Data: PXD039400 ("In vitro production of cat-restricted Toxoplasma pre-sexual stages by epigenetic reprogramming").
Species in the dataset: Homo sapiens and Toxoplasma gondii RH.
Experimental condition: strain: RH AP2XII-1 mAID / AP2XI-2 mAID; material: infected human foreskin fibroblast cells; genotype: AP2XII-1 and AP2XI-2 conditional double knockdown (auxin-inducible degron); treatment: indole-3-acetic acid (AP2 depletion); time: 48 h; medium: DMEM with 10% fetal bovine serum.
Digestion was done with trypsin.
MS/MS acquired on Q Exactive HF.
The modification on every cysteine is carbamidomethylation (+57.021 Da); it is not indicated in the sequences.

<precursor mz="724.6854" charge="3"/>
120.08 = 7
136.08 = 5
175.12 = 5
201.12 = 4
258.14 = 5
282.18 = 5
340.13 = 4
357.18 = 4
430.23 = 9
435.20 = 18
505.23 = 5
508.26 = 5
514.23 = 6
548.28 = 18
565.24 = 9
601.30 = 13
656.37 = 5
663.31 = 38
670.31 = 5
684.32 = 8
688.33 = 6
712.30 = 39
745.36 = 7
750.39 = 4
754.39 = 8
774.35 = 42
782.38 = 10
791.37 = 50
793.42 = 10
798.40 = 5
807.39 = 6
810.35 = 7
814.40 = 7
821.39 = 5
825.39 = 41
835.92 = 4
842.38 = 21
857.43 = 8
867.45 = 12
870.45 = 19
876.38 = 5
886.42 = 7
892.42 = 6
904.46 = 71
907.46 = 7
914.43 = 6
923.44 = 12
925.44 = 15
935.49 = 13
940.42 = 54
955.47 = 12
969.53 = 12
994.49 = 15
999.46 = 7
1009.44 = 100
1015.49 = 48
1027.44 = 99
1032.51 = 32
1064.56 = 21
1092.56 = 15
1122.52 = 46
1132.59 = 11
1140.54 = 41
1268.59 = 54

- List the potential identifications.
  DSHPQFLDSLQLQDLCQK
Reliability: 99%

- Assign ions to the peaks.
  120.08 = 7 Imm-F
136.08 = 5 unknown
175.12 = 5 unknown
201.12 = 4 SL internal
258.14 = 5 y2-NH3
282.18 = 5 unknown
340.13 = 4 b3
357.18 = 4 LQD internal
430.23 = 9 unknown
435.20 = 18 y3
505.23 = 5 b9-H2O²⁺
508.26 = 5 unknown
514.23 = 6 b9²⁺
548.28 = 18 y4
565.24 = 9 b5
601.30 = 13 PQFLD internal
656.37 = 5 unknown
663.31 = 38 y5
670.31 = 5 unknown
684.32 = 8 unknown
688.33 = 6 PQFLDS internal
712.30 = 39 b6
745.36 = 7 unknown
750.39 = 4 unknown
754.39 = 8 unknown
774.35 = 42 y6-NH3
782.38 = 10 unknown
791.37 = 50 y6
793.42 = 10 unknown
798.40 = 5 unknown
807.39 = 6 unknown
810.35 = 7 unknown
814.40 = 7 unknown
821.39 = 5 unknown
825.39 = 41 b7
835.92 = 4 unknown
842.38 = 21 unknown
857.43 = 8 unknown
867.45 = 12 unknown
870.45 = 19 unknown
876.38 = 5 unknown
886.42 = 7 unknown
892.42 = 6 unknown
904.46 = 71 y7
907.46 = 7 unknown
914.43 = 6 unknown
923.44 = 12 unknown
925.44 = 15 unknown
935.49 = 13 unknown
940.42 = 54 b8
955.47 = 12 unknown
969.53 = 12 unknown
994.49 = 15 unknown
999.46 = 7 a9
1009.44 = 100 b9-H2O
1015.49 = 48 y8-NH3
1027.44 = 99 b9
1032.51 = 32 y8
1064.56 = 21 unknown
1092.56 = 15 unknown
1122.52 = 46 b10-H2O
1132.59 = 11 unknown
1140.54 = 41 b10
1268.59 = 54 b11

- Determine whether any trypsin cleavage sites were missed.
  No site was missed.

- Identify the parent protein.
  DnaJ domain-containing protein (BN1205_046040, V4ZCU3, Toxoplasma gondii), residues 433 to 450.

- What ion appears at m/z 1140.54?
  m/z 1140.54 is identified as b10, representing the first 10 residues (DSHPQFLDSL), charge 1+.